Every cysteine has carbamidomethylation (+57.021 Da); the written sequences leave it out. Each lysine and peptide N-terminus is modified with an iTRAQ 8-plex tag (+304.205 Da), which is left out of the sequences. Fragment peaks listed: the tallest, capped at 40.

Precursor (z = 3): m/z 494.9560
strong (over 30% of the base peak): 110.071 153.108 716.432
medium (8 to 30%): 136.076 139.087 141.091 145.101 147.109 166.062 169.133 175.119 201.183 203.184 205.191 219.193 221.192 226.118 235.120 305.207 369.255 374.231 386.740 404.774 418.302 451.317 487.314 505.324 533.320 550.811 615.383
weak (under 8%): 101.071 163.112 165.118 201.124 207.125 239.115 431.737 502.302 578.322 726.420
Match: LDPHTLEVVR, high, 99%
Calculated monoisotopic mass: 1481.8509 Da
Precursor mass error: -3.2 ppm
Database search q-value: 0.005
Precursor neutral mass: 1481.846 Da
Fragment annotation:
110.071,immonium H
175.119,y(1)
418.302,b(1)
502.302,y(4)
505.324,a(2)
533.320,b(2)
615.383,y(5)
716.432,y(6)

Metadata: Sample species: Capra hircus. Digestion was done with trypsin. MS used: Q Exactive HF.